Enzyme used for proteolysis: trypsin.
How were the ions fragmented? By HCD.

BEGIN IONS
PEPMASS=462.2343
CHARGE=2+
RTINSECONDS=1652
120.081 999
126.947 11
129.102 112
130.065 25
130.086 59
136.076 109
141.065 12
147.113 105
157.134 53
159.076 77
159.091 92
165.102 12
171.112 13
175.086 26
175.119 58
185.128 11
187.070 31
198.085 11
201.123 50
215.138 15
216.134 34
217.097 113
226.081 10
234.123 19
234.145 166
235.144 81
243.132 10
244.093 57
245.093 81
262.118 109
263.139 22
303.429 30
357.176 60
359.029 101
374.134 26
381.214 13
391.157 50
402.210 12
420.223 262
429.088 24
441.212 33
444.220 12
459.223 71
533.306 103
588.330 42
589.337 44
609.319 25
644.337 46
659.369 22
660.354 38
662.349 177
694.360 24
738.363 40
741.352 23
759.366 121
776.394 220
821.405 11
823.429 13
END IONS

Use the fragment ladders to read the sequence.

The 2+ precursor at m/z 462.2343 corresponds to a neutral mass of 922.454 Da.

y ions, from the C-terminus, starting at water plus a proton (19.018):
y1 147.113: +128.095 = K
y2 234.145: +87.032 = S
y3 420.223: +186.078 = W
y4 533.306: +113.083 = L/I
y5 662.349: +129.043 = E
y6 776.394: +114.045 = N
The last y ion falls 147.07 short of MH+, which corresponds to F

b series read N-terminus first; origin at a proton (1.007):
b2 262.118: +261.111 = a gap consistent with F + N
b3 391.157: +129.039 = E

FNEIWSK matches; calculated mass 922.455 Da. The ladders do not distinguish L from I.

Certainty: 99%
Peak labels:
* 147.113 = y1
* 234.145 = y2
* 420.223 = y3
* 533.306 = y4
* 662.349 = y5
* 776.394 = y6
* 262.118 = b2
* 391.157 = b3
* 129.102 = y1-H2O
* 130.086 = y1-NH3
* 216.134 = y2-H2O
* 402.210 = y3-H2O
* 644.337 = y5-H2O
* 759.366 = y6-NH3
* 245.093 = b2-NH3
* 374.134 = b3-NH3
* 234.123 = a2
* 215.138 = int EI-CO
* 226.081 = int NE-H2O
* 243.132 = int EI
* 244.093 = int NE
* 357.176 = int NEI
* 120.081 = imm(F)
* 159.091 = imm(W)